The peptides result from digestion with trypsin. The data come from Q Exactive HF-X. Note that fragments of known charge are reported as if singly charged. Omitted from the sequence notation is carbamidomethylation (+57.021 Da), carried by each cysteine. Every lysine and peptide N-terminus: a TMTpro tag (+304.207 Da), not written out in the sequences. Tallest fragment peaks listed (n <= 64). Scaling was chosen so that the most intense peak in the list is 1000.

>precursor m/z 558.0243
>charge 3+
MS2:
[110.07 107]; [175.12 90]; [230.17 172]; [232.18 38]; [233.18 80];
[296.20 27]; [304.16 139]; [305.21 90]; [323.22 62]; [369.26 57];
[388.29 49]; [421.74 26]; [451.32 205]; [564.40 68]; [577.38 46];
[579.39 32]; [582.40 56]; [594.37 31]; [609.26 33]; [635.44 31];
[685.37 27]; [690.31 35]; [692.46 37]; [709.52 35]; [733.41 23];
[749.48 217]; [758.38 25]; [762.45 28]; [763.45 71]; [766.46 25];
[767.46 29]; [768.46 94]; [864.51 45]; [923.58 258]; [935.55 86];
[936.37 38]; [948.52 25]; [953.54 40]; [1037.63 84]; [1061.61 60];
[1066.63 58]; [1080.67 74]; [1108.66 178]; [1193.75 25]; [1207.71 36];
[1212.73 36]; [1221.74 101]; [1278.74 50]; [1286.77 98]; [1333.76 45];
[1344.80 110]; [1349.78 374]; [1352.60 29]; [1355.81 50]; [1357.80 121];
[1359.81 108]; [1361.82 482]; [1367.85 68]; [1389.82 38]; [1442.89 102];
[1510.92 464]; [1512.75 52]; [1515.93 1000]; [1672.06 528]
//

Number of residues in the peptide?
Number of residues: 8.

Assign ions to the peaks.
451.32 y_1 +K, 564.40 y_2 +I, 635.44 y_3 +A, 692.46 y_4 +G, 749.48 y_5 +G, 864.51 y_6 +D, 935.55 y_7 +A, 369.26 b_1++ +K, 923.58 b_3 +AD, 1037.63 b_5 +GG, 1108.66 b_6 +A, 1221.74 b_7 +I, 709.52 a_1, 1080.67 a_6, 1193.75 a_7, 1672.06 p, 305.21 cleaved tag

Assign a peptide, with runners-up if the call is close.
KADGGAIK, firm, 99%

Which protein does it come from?
inorganic diphosphatase (LOC103063228, A0A9F5N745), residues 237 to 244.

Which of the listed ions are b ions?
b1, b3, b5, b6 and b7.

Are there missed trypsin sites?
1 (after K1).